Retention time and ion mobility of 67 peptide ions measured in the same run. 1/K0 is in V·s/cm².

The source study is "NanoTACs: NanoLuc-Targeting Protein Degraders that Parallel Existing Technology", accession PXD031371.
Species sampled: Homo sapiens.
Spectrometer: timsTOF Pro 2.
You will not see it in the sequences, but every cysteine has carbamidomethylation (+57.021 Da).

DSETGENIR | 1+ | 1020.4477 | 14.5 min | 1.394
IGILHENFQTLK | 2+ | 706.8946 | 71.3 min | 0.990
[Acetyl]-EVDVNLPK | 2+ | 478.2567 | 14.8 min | 0.809
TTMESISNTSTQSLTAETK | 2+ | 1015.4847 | 65.3 min | 1.129
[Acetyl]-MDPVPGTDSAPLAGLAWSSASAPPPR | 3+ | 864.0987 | 108.2 min | 1.083
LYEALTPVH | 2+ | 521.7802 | 62.2 min | 0.841
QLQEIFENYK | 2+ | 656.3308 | 74.1 min | 0.926
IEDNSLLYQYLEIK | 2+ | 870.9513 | 101.2 min | 1.083
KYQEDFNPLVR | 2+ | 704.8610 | 59.8 min | 0.960
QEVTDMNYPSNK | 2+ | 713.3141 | 46.0 min | 0.934
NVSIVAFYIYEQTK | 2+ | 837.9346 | 99.5 min | 1.117
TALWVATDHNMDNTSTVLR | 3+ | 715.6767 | 79.7 min | 0.862
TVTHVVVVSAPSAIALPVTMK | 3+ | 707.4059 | 91.3 min | 1.001
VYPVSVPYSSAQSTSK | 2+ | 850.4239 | 64.0 min | 1.043
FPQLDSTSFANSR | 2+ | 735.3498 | 74.8 min | 0.967
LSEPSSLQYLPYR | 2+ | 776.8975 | 82.7 min | 0.987
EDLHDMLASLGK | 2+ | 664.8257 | 89.7 min | 0.940
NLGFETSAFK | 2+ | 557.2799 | 70.0 min | 0.853
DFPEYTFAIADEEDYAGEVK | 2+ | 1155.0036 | 102.8 min | 1.229
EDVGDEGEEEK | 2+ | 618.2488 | 14.2 min | 0.862
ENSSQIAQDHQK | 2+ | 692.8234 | 11.4 min | 0.960
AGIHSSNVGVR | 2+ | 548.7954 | 13.8 min | 0.854
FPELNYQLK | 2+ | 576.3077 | 78.7 min | 0.879
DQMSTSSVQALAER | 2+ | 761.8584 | 65.0 min | 0.982
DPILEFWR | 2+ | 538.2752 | 98.7 min | 0.827
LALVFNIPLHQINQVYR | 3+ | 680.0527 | 100.5 min | 0.847
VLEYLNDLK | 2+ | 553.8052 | 78.5 min | 0.864
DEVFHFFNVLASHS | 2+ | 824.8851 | 102.8 min | 1.042
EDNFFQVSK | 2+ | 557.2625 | 62.1 min | 0.838
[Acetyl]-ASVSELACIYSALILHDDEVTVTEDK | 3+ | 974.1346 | 118.1 min | 1.081
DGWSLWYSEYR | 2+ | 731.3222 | 97.1 min | 0.961
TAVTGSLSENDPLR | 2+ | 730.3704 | 63.0 min | 0.954
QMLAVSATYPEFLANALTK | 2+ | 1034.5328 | 106.8 min | 1.202
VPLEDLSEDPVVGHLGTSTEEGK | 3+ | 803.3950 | 86.6 min | 0.927
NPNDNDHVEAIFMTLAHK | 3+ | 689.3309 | 86.1 min | 0.923
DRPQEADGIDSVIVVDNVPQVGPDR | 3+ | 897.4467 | 90.7 min | 0.955
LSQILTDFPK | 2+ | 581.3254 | 79.7 min | 0.866
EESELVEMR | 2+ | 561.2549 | 51.9 min | 0.862
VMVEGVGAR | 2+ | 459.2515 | 42.7 min | 0.783
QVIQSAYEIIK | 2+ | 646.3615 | 74.9 min | 0.957
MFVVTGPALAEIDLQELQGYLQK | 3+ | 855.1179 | 115.2 min | 0.999
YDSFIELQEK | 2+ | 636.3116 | 72.3 min | 0.899
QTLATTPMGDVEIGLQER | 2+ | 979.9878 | 90.5 min | 1.135
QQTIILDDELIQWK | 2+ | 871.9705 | 99.8 min | 1.067
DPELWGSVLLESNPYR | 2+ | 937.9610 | 105.6 min | 1.121
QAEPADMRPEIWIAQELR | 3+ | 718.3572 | 95.6 min | 0.865
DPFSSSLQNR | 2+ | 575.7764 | 55.9 min | 0.861
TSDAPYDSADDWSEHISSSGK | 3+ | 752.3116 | 67.1 min | 0.883
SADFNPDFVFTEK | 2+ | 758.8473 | 90.7 min | 0.987
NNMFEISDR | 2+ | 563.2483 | 61.1 min | 0.852
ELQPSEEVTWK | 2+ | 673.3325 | 63.3 min | 0.916
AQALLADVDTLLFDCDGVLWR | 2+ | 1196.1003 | 117.6 min | 1.275
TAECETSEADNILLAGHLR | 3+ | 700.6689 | 77.7 min | 0.931
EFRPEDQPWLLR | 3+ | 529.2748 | 82.6 min | 0.796
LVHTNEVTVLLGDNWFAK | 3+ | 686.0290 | 99.4 min | 0.879
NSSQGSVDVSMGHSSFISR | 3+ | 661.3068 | 60.6 min | 0.873
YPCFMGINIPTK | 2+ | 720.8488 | 93.6 min | 0.964
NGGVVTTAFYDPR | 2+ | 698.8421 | 68.8 min | 0.982
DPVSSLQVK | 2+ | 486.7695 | 51.3 min | 0.807
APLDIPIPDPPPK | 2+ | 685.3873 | 86.1 min | 0.948
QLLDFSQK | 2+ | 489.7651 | 62.4 min | 0.810
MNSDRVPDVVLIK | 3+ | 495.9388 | 68.8 min | 0.796
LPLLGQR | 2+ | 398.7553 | 46.9 min | 0.735
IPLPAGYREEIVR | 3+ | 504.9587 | 68.8 min | 0.801
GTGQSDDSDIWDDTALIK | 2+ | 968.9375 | 91.5 min | 1.103
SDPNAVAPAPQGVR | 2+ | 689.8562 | 44.0 min | 0.933
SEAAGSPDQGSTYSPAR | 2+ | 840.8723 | 39.4 min | 0.988